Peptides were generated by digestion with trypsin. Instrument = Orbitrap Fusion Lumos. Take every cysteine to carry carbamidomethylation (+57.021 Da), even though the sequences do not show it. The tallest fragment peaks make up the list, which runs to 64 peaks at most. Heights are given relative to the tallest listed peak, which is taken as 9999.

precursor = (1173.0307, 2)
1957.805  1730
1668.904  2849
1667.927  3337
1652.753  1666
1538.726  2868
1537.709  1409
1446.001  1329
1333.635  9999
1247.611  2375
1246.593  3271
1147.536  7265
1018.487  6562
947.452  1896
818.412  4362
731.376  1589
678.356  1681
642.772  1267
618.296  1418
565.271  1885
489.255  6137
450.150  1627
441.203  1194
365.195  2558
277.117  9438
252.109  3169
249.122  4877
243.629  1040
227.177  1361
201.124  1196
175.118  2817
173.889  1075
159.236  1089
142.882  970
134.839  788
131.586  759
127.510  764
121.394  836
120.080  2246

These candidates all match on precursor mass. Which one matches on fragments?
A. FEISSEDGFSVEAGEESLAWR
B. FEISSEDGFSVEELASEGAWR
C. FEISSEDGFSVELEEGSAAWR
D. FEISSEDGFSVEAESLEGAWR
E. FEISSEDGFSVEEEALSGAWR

(D)
b and y ion matches: 9 for A, 10 for B, 8 for C, 13 for D and 9 for E.

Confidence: confident
Explained peaks: 1333.635 y_12+; 277.117 b_2+; 1147.536 y_10+; 1018.487 y_9+; 489.255 y_4+; 249.122 a_2+; 818.412 y_7+; 1246.593 y_11+; 175.118 y_1+; 120.080 F immonium; 947.452 y_8+; 565.271 y_10-H2O++; 1652.753 y_15+; 731.376 y_6+; 618.296 y_5+; 1537.709 y_14+; 201.124 internal IS